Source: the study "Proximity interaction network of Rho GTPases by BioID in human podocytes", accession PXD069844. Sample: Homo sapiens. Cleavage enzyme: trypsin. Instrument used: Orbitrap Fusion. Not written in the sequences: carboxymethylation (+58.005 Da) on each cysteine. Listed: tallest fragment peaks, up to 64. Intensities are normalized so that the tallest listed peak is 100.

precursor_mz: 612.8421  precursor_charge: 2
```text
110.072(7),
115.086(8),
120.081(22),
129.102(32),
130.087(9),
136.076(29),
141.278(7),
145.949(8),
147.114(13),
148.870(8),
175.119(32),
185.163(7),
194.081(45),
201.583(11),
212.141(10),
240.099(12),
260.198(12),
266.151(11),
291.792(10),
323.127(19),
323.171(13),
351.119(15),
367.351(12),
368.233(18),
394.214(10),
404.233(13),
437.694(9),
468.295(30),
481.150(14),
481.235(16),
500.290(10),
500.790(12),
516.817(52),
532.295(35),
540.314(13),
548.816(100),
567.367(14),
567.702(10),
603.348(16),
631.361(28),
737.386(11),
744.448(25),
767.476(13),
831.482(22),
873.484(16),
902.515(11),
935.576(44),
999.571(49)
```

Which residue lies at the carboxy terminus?
Arginine [R].

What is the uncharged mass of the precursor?
1223.670 Da, from (m/z − 1.00728) × 2.

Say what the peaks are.
| m/z | ion |
|---|---|
| 548.816 | y10++ |
| 516.817 | y10-CH4SO++ |
| 999.571 | y9 |
| 935.576 | y9-CH4SO |
| 532.295 | y4 |
| 175.119 | y1 |
| 468.295 | y4-CH4SO |
| 631.361 | y5 |
| 744.448 | y6 |
| 831.482 | y7 |
| 481.235 | b6 |
| 567.367 | y5-CH4SO |
| 323.171 | b4 |
| 500.790 | y9++ isotope |
| 902.515 | y8 |
| 266.151 | int. PPA |
| 500.290 | y9++ |
| 394.214 | b5 |

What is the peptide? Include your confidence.
AGPPASIVPLM[+15.9949]R
Match confidence: high

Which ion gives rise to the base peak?
m/z: 548.816 | Ion: y10++ | Description: the last 10 residues (PPASIVPLMR), charge 2+

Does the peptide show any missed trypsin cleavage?
None present.

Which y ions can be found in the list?
y1, y4, y5, y6, y7, y8, y9 and y10.

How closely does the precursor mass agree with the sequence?
By calculation the m/z is 612.8421, which means an error of 0.0 ppm.